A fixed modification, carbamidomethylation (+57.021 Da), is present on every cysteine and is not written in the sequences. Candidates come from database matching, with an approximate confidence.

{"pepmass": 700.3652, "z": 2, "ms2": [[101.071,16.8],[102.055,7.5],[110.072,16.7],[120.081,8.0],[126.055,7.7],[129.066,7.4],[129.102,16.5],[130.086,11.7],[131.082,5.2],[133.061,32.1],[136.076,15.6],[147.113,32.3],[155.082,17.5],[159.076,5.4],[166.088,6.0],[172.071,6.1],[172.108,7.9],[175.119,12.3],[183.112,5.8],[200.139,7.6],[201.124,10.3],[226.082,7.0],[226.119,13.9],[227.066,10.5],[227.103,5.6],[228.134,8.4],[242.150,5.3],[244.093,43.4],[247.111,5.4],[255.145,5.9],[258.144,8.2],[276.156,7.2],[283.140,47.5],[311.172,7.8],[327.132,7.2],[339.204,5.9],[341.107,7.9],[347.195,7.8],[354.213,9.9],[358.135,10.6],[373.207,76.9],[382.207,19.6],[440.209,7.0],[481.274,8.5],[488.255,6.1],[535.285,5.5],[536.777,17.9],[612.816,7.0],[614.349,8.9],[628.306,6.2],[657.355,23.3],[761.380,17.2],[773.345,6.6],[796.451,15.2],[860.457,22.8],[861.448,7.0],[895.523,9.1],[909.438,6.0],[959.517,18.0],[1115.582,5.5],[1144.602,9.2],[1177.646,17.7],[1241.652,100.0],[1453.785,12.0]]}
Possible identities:
- ASPGQVVM[+15.9949]LQPEK: confident
Mods: oxidation on M8; Mass error: -1.3 ppm; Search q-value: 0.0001; Protein: Protein disulfide-isomerase A4 (pdia4, Q1ECX9); Protein positions: 347-359; Protein's organism: Danio rerio; Measured neutral mass: 1398.716 Da
What each peak is:
y1 147.113
y2 276.156
y3 373.207
y5 614.349
y6 761.380
y7 860.457
y8 959.517
y10 1144.602
y11 1241.652
b2 159.076
y1-18 129.102
y1-17 130.086
y2-18 258.144
y7-64 796.451
y8-64 895.523
y9-18^2+ 535.285
y11-17^2+ 612.816
a2 131.082
a3 228.134
PGQ internal 283.140
LQP internal 339.204
PGQV internal 382.207
PGQVV internal 481.274
VM[+15.9949]LQ internal 488.255
PGQVVM[+15.9949] internal 628.306
immonium Q 101.071
immonium E 102.055

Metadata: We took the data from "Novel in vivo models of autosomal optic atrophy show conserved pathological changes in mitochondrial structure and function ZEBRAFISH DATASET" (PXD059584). Sampled organism(s): Danio rerio. The study tests how loss of Opa1, the gene behind autosomal optic atrophy, affects mitochondrial proteins in vivo, using zebrafish opa1 crispant larvae. Heads of opa1 crispant and buffer-injected control larvae at about 123 hours post fertilisation were compared by label-free proteomics. Sample details: material: larval heads. Proteins were digested with trypsin. Run on Q Exactive. Charge deconvolution was applied to those fragments whose charge was readable.